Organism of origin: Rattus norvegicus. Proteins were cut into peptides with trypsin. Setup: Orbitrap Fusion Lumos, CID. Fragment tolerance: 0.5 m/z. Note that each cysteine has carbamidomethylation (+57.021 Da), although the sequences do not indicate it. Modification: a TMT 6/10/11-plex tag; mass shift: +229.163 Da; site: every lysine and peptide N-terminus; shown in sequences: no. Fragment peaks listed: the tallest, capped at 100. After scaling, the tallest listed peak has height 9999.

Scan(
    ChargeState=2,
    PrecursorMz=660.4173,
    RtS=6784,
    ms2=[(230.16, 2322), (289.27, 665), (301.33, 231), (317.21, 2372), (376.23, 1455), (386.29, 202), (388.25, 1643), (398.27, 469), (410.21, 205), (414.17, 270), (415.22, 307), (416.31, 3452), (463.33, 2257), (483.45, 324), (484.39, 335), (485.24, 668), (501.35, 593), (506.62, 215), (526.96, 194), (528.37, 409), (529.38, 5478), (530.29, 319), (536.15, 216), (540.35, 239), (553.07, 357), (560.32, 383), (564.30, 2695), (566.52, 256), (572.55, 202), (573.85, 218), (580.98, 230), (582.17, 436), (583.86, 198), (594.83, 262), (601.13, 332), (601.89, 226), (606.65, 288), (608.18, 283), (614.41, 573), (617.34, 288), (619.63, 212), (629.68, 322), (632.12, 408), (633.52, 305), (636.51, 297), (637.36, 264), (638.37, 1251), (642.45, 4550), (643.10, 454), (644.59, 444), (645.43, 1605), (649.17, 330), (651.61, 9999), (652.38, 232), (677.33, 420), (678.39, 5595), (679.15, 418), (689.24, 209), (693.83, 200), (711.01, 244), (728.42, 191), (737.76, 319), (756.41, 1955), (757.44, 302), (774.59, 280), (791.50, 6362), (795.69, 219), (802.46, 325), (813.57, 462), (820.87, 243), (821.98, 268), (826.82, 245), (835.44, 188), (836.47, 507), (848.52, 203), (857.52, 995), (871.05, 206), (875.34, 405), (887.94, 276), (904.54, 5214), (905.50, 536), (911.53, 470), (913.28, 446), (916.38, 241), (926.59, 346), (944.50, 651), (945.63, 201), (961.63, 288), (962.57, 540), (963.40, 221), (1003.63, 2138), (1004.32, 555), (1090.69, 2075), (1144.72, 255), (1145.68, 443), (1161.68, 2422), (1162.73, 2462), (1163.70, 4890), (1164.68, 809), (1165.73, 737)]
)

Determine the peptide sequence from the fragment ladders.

The precursor at m/z 660.4173 with charge 2+ has a neutral mass of 1318.820 Da.

y fragments, read from the C-terminus, starting with one water and one proton (19.018):
y1 376.23: +357.21 = K(+229.16)
y2 463.33: +87.10 = S
y3 564.30: +100.97 = T
y4 678.39: +114.09 = N
y5 791.50: +113.11 = L/I
y6 904.54: +113.04 = L/I
y7 1003.63: +99.09 = V
Remaining mass between the last y ion and MH+: 316.20 = S with the terminal +229.16

From the N-terminus, the b series, with one proton (1.007) as its origin:
b1 317.21: +316.20 = S with the terminal +229.16
b2 416.31: +99.10 = V
b3 529.38: +113.07 = L/I
b4 642.45: +113.07 = L/I
b5 756.41: +113.96 = N
b6 857.52: +101.11 = T
b7 944.50: +86.98 = S
Remainder from the last b ion to MH+ minus water: 357.32 = K(+229.16)

The matching sequence is SVIINTSK, which has a calculated mass of 1318.823 Da. The steps do not tell L from I, so the letters chosen there are not shown by the ladders.

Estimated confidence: high
Matched peaks: 376.23 y1 +K, 463.33 y2 +S, 564.30 y3 +T, 678.39 y4 +N, 791.50 y5 +I, 904.54 y6 +I, 1003.63 y7 +V, 317.21 b1 +S, 416.31 b2 +V, 529.38 b3 +I, 642.45 b4 +I, 756.41 b5 +N, 857.52 b6 +T, 944.50 b7 +S, 398.27 b2-H2O, 926.59 b7-H2O, 289.27 a1, 388.25 a2, 501.35 a3, 651.61 precursor-H2O 2+, 530.29 b3 isotope, 757.44 b5 isotope, 905.50 y6 isotope, 945.63 b7 isotope